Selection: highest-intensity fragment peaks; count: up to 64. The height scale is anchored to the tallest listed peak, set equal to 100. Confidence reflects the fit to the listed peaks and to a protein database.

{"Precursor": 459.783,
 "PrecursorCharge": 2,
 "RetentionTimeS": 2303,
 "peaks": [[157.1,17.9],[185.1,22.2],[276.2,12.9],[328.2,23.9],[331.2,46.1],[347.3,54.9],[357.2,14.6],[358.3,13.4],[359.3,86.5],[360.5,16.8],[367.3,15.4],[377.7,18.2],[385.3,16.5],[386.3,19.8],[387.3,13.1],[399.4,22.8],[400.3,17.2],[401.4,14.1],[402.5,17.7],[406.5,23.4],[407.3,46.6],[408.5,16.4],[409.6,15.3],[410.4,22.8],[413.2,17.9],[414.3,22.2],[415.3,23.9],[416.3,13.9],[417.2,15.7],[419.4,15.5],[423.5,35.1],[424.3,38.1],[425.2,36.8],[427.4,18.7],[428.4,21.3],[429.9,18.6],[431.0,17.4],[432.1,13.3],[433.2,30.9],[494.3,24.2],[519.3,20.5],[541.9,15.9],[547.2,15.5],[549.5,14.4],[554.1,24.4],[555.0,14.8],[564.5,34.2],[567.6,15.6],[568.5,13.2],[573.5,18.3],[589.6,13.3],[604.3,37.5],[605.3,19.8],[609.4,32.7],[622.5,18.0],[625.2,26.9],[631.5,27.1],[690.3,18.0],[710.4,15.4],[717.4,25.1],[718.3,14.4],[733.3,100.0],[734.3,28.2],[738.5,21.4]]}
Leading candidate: FR[Label:13C(6)]DSILR[Label:13C(6)] (prob. 0.80)
Observed mass: 917.551 Da
Fragment ions: y3+ 407.3; y4+ 494.3; y5+ 609.4; b5+ 625.2; b6+ 738.5; y2-H2O+ 276.2; y3+ iso1 408.5

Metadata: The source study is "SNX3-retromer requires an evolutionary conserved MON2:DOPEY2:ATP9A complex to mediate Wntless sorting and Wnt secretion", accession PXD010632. Taxon: Homo sapiens. Digestion of the proteins employed trypsin. Recorded with CID fragmentation (instrument: LTQ Orbitrap Velos). The fragment scans are low resolution (about ±0.5 m/z).